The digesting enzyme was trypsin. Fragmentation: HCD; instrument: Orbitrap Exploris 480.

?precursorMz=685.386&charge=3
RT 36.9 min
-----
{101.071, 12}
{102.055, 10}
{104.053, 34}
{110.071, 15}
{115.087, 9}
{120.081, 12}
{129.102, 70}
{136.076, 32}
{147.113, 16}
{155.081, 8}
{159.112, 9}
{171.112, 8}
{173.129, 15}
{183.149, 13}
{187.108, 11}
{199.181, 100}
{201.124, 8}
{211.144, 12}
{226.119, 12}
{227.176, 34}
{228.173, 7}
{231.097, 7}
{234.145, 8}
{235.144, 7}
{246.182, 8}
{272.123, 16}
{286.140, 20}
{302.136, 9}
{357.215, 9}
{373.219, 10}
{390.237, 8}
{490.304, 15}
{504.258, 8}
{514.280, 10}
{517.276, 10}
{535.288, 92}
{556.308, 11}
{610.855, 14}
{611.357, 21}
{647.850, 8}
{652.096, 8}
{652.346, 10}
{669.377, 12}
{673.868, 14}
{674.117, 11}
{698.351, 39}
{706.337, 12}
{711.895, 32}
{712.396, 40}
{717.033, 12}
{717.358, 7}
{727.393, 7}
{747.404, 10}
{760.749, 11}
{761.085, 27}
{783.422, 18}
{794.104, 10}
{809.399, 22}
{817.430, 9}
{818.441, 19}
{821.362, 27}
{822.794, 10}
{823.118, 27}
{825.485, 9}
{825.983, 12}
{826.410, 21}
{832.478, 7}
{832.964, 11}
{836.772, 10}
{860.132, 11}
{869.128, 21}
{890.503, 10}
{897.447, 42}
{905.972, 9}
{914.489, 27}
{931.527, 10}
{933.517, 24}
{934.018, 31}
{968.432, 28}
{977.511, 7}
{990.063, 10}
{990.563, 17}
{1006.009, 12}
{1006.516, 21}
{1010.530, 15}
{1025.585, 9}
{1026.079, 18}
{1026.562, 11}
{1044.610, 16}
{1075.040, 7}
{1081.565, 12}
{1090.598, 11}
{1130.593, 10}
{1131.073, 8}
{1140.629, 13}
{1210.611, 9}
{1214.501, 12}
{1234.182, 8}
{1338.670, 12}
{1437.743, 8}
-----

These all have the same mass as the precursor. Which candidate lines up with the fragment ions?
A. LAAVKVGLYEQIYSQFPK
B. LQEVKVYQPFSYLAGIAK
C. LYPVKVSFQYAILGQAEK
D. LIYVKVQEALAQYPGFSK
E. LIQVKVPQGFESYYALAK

The answer is D.

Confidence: high
Ions assigned:
101.07  immonium Q
102.06  immonium E
120.08  immonium F
129.10  y1-H2O+
136.08  immonium Y
147.11  y1+
199.18  a2+
227.18  b2+
234.15  y2+
390.24  b3+
490.30  int. YVKV
517.28  y5-H2O+
535.29  y5+
698.35  y6+
783.42  y14++
826.41  y7+
897.45  y8+
905.97  y16-NH3++
914.49  y16++
1010.53  y9+
1044.61  b9+
1081.57  y10+
1210.61  y11+
1338.67  y12+
1437.74  y13+
Probably co-isolated: GVDMFDCVMPTR/2 at m/z 685.80, with b3+ 272.12, y3+ 373.22, y4+ 504.26, y6+ 706.34, y7+ 821.36, y8+ 968.43, y10+ 1214.50